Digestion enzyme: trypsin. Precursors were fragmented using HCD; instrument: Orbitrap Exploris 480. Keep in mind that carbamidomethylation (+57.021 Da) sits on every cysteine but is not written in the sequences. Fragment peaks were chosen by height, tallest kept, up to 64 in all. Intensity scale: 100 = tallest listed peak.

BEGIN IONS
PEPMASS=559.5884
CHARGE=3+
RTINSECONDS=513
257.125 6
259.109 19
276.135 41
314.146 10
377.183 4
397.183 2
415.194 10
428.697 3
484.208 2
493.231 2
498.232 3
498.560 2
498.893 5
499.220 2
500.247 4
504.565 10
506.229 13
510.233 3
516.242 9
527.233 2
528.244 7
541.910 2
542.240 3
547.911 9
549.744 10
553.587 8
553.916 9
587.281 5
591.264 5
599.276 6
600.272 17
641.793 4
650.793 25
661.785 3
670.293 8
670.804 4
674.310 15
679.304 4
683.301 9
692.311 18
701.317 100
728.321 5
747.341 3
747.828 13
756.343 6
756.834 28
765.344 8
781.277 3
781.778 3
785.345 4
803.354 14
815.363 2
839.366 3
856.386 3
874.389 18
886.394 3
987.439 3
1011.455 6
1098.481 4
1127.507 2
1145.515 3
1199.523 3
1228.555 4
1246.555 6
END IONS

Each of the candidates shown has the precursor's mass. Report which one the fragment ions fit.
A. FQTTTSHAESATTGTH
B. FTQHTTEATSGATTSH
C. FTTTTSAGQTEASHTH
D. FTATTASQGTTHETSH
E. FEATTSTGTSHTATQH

A; FQTTTSHAESATTGTH. Matching b and y ions: 17 for A, 4 for B, 3 for C, 3 for D and 3 for E.

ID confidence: almost certain
Peak identities: y2+ (257.125); b2-NH3+ (259.109); b2+ (276.135); y3+ (314.146); b3+ (377.183); y4-H2O+ (397.183); y4+ (415.194); b8-H2O++ (428.697); y5-H2O+ (498.232); y10++ (506.229); y5+ (516.242); y11++ (549.744); parent-H2O+++ (553.587); parent-NH3+++ (553.916); y6+ (587.281); y12-H2O++ (591.264); y12++ (600.272); y13-H2O++ (641.793); y13++ (650.793); y7+ (674.310); y14-H2O++ (692.311); y14++ (701.317); y15-H2O++ (756.343); y15-NH3++ (756.834); y15++ (765.344); y10+ (1011.455); y11+ (1098.481); y12+ (1199.523)